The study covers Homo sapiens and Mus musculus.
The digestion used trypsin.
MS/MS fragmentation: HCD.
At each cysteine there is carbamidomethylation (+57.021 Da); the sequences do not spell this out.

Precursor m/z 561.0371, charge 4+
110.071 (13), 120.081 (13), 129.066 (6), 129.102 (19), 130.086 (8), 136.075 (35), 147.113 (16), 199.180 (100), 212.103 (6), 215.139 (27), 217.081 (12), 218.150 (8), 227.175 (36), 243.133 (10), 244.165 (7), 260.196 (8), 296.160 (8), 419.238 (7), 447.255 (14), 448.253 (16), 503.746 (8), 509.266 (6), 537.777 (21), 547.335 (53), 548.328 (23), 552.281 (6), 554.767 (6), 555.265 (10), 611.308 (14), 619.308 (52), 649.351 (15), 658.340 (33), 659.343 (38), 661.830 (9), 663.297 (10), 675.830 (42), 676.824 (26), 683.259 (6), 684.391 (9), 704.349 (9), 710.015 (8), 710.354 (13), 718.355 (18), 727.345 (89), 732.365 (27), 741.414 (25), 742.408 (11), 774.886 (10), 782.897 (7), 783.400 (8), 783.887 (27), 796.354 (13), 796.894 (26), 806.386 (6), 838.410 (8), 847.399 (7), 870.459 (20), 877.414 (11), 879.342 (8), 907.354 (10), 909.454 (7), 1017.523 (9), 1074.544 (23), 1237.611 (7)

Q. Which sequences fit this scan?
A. LEDLHRRWDELETTTQAK
P(correct): 99%

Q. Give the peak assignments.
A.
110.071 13 imm. H
120.081 13 n/a
129.066 6 n/a
129.102 19 y1-H2O+
130.086 8 y1-NH3+
136.075 35 n/a
147.113 16 y1+
199.180 100 n/a
212.103 6 n/a
215.139 27 a2+
217.081 12 n/a
218.150 8 y2+
227.175 36 n/a
243.133 10 b2+
244.165 7 n/a
260.196 8 n/a
296.160 8 n/a
419.238 7 n/a
447.255 14 y4+
448.253 16 n/a
503.746 8 n/a
509.266 6 n/a
537.777 21 n/a
547.335 53 n/a
548.328 23 n/a
552.281 6 n/a
554.767 6 n/a
555.265 10 n/a
611.308 14 b9++
619.308 52 n/a
649.351 15 y6+
658.340 33 n/a
659.343 38 n/a
661.830 9 n/a
663.297 10 n/a
675.830 42 b10++
676.824 26 n/a
683.259 6 n/a
684.391 9 n/a
704.349 9 n/a
710.015 8 y17+++
710.354 13 y17+++ 13C
718.355 18 n/a
727.345 89 n/a
732.365 27 b11++
741.414 25 n/a
742.408 11 n/a
774.886 10 n/a
782.897 7 n/a
783.400 8 n/a
783.887 27 n/a
796.354 13 n/a
796.894 26 b12++
806.386 6 n/a
838.410 8 b13-H2O++
847.399 7 n/a
870.459 20 n/a
877.414 11 n/a
879.342 8 n/a
907.354 10 n/a
909.454 7 n/a
1017.523 9 n/a
1074.544 23 n/a
1237.611 7 n/a
Looks chimeric with: ILTDYGFEGHPFRK, 3+, precursor 560.62. Ions: 227.175 = b2+; 547.335 = y4+; 684.391 = y5+; 741.414 = y6+; 870.459 = y7+; 1017.523 = y8+; 1074.544 = y9+; 1237.611 = y10+